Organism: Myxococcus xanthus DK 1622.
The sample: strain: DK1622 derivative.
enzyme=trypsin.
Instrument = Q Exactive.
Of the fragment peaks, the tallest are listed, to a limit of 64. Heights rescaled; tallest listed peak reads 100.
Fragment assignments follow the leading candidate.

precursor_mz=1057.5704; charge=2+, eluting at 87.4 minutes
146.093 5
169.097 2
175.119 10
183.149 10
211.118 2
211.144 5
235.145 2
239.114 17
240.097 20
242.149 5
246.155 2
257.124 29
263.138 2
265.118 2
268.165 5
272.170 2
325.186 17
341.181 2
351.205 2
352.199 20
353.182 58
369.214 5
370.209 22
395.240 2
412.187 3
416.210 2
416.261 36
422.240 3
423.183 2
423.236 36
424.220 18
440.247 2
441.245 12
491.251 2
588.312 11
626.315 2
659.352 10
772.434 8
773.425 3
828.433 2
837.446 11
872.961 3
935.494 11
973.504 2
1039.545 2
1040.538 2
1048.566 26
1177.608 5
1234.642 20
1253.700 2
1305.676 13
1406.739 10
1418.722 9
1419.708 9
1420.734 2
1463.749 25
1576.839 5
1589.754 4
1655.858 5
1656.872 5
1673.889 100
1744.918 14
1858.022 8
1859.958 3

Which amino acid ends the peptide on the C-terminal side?
Arginine, symbol R.

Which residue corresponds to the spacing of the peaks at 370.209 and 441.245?
The gap comes to 71.036. The residue that fits is alanine (A), residue mass 71.037.

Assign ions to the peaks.
169.097 -> internal AP | 175.119 -> y1 | 183.149 -> internal PL-CO | 211.144 -> internal PL | 239.114 -> b2-H2O | 240.097 -> b2-NH3 | 242.149 -> internal QL | 246.155 -> y2 | 257.124 -> b2 | 268.165 -> internal PLG | 352.199 -> b3-H2O | 353.182 -> b3-NH3 | 369.214 -> internal PLGT | 370.209 -> b3 | 416.261 -> y4 | 423.236 -> b4-H2O | 424.220 -> b4-NH3 | 440.247 -> internal PLGTA | 441.245 -> b4 | 588.312 -> y6 | 659.352 -> y7 | 772.434 -> y8 | 828.433 -> y17-H2O++ | 837.446 -> y17++ | 872.961 -> y18++ | 935.494 -> y9 | 1048.566 -> y10 | 1177.608 -> y11 | 1234.642 -> y12 | 1305.676 -> y13 | 1406.739 -> y14 | 1463.749 -> y15 | 1576.839 -> y16 | 1655.858 -> y17-H2O | 1656.872 -> y17-NH3 | 1673.889 -> y17 | 1744.918 -> y18 | 1858.022 -> y19

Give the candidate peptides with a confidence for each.
1) QQLAPLGTAGELYLAGDGLAR (prob. 0.99)

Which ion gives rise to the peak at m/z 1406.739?
Assignment for m/z 1406.739: y14, i.e. the last 14 residues (TAGELYLAGDGLAR), charge 1+.

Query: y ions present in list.
y1, y2, y4, y6, y7, y8, y9, y10, y11, y12, y13, y14, y15, y16, y17, y18 and y19.

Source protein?
Non-ribosomal peptide synthetase/polyketide synthase (MXAN_3779, Q1D5W2), residues 13748 to 13768.